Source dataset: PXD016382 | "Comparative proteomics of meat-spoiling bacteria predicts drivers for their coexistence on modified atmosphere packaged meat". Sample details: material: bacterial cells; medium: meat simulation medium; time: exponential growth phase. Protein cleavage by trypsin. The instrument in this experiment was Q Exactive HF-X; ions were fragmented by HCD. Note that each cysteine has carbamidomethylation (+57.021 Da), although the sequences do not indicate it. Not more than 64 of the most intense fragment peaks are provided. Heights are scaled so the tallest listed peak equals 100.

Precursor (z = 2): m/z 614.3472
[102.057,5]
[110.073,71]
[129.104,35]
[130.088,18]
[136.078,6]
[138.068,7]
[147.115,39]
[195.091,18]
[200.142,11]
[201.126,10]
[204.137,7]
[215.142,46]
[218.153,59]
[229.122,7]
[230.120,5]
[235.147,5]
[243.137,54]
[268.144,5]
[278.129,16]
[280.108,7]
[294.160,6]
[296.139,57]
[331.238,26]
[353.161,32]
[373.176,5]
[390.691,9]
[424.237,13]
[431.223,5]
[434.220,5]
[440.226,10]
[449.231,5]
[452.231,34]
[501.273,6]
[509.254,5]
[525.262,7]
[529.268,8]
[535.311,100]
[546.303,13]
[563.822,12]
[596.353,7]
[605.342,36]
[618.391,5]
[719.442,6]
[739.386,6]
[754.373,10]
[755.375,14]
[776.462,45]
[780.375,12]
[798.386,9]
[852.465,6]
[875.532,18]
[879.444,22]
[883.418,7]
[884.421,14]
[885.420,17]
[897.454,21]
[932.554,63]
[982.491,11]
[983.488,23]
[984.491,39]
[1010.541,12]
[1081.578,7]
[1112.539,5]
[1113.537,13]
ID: TGHGVGTTSVIAK (confidence 0.99)
Modifications: none; Mass error: +14.6 ppm; Matched intensity: 70%; Backbone bonds with an ion: 11 of 12; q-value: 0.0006; Protein: Pyruvate kinase (pyk, A0A2R8A0K1); Observed mass: 1226.680 Da; Peptide ends: one end was not made by the enzyme; Order not fixed by the main ion series: T8-S9
Peak labels:
m/z 110.073: immonium H
m/z 129.104: y1-H2O
m/z 130.088: y1-NH3
m/z 147.115: y1
m/z 195.091: internal GH
m/z 200.142: y2-H2O
m/z 201.126: y2-NH3
m/z 218.153: y2
m/z 268.144: a3
m/z 278.129: b3-H2O
m/z 294.160: internal HGV
m/z 296.139: b3
m/z 331.238: y3
m/z 353.161: b4
m/z 390.691: b9-H2O²⁺
m/z 424.237: a5
m/z 434.220: b5-H2O
m/z 440.226: b10-H2O²⁺
m/z 449.231: b10²⁺
m/z 452.231: b5
m/z 509.254: b6
m/z 535.311: y11²⁺
m/z 563.822: y12²⁺
m/z 605.342: prec-H2O²⁺
m/z 618.391: y6
m/z 719.442: y7
m/z 776.462: y8
m/z 780.375: b9-H2O
m/z 798.386: b9
m/z 875.532: y9
m/z 879.444: b10-H2O
m/z 897.454: b10
m/z 932.554: y10
m/z 1010.541: b11
m/z 1081.578: b12